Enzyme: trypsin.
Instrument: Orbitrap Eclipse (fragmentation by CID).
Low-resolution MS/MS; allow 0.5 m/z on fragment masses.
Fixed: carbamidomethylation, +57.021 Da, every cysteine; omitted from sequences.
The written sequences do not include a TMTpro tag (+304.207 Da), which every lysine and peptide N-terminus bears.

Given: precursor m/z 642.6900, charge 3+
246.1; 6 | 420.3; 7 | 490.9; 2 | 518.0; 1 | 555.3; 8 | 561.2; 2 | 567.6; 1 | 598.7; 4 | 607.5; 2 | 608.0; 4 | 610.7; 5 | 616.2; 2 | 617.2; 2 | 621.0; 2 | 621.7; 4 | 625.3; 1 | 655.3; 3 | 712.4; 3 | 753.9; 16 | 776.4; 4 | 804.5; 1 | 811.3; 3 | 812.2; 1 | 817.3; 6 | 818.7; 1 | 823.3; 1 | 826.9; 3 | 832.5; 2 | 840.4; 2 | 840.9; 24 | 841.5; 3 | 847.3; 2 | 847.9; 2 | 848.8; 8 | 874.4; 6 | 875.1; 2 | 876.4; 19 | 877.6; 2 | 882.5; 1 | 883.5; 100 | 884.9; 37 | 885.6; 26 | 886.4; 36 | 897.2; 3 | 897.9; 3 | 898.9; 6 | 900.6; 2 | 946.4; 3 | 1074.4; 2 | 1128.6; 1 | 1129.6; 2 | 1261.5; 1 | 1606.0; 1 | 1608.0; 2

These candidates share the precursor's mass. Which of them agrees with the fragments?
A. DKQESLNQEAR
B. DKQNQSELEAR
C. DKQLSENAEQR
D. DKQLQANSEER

(A)
b and y ions matched in the spectrum: 15 for A, 12 for B, 10 for C and 7 for D.

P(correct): 99%
Interpreted peaks: 246.1 is y2; 420.3 is b1; 555.3 is b4++; 598.7 is b5++; 655.3 is b6++; 753.9 is y10++; 776.4 is b8++; 817.3 is y7; 840.9 is b9++; 876.4 is b10++; 946.4 is y8